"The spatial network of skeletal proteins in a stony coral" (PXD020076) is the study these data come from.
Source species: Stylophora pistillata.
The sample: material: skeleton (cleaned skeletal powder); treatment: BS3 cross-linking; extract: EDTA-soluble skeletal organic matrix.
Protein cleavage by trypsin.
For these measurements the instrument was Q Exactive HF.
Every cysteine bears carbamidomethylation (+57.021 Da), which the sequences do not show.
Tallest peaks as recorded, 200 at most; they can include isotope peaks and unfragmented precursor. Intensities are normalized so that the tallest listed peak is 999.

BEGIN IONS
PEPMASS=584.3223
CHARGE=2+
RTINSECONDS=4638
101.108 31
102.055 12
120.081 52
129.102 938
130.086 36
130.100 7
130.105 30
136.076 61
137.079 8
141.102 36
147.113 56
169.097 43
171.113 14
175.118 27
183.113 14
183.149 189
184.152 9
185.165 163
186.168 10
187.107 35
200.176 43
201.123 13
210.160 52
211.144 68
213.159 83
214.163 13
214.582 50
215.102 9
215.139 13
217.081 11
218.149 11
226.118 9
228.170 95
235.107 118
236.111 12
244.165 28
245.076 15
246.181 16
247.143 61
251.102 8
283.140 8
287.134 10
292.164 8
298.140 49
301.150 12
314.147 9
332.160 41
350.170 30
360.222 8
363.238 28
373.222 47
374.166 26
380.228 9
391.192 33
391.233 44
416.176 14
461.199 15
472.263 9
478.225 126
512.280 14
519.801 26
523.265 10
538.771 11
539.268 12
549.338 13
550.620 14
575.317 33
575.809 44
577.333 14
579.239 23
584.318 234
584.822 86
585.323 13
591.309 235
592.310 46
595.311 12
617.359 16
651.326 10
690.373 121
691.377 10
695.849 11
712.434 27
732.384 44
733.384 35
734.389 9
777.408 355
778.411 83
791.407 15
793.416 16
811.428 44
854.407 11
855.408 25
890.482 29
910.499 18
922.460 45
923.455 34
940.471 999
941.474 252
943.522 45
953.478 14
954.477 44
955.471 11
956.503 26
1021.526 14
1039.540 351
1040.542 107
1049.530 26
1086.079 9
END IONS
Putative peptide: KVYSVLSSRE, high, 99%
Formula: C51H86N14O17
Precursor mass error: +0.4 ppm
Explained intensity: 63%
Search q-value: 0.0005
Measured neutral mass: 1166.630 Da
Order not fixed by the main ion series: S8-E10
Annotated peaks: a1 (101.108); E immonium (102.055); Y immonium (136.076); Y immonium M+1 (137.079); int SV-H2O (169.097); int LS-H2O (183.113); int VL-CO (185.165); int VL-CO M+1 (186.168); int SV (187.107); a2 (200.176); int LS (201.123); b2-H2O (210.160); b2-NH3 (211.144); int VL (213.159); int VL M+1 (214.163); b2 (228.170); int YS (251.102); y2-NH3 (287.134); int VYS-H2O (332.160); int VYS (350.170); a3 (363.238); b3-H2O (373.222); y3-NH3 (374.166); y3 (391.192); b3 (391.233); y4-NH3 (461.199); y4 (478.225); a5 (549.338); prec-H2O²⁺ (575.317); prec-NH3²⁺ (575.809); b5 (577.333); prec²⁺ (584.318); prec²⁺ M+1 (584.822); prec²⁺ M+2 (585.323); y5 (591.309); y5 M+1 (592.310); y6 (690.373); y6 M+1 (691.377); y7 (777.408); y7 M+1 (778.411); y8-H2O (922.460); y8 (940.471); y8 M+1 (941.474); y9-H2O (1021.526); y9 (1039.540); y9 M+1 (1040.542)